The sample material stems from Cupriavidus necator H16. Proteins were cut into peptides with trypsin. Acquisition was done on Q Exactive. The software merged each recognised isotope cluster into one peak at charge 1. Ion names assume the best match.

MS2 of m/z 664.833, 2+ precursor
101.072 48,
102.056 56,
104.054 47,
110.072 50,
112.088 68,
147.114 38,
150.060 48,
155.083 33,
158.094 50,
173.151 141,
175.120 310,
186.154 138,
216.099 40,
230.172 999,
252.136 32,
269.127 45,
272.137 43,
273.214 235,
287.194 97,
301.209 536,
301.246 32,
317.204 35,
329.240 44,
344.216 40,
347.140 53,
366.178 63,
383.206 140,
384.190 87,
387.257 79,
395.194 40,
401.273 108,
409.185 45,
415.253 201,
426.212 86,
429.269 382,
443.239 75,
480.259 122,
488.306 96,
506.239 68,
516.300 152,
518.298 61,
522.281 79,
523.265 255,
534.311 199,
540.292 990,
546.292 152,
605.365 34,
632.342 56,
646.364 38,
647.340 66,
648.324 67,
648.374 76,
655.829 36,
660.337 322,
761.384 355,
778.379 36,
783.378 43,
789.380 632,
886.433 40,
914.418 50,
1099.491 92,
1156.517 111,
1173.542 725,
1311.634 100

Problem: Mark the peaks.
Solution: 101.07: imm(Q) | 102.06: imm(E) | 104.05: imm(M) | 112.09: imm(R-17) | 158.09: y1-17 | 175.12: y1 | 230.17: intact tag | 252.14: internal-PPG | 269.13: internal-PGN | 272.14: y2-17 | 287.19: b1 | 366.18: internal-PPGN | 387.26: a2 | 415.25: b2 | 426.21: y4-17 | 443.24: y4 | 518.30: a3 | 523.27: y5-17 | 540.29: y5 | 546.29: b3 | 632.34: a4 | 655.83: prec-18(2+) | 660.34: b4 | 761.38: a5 | 783.38: y7 | 789.38: b5 | 886.43: b6 | 914.42: y8

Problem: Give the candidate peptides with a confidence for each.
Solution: (tmt)-GQMNEPPGNR
How sure: near certain

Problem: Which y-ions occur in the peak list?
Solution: y1, y4, y5, y7 and y8.

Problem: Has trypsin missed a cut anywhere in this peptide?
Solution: No site was missed.

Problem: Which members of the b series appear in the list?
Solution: b1, b2, b3, b4, b5 and b6.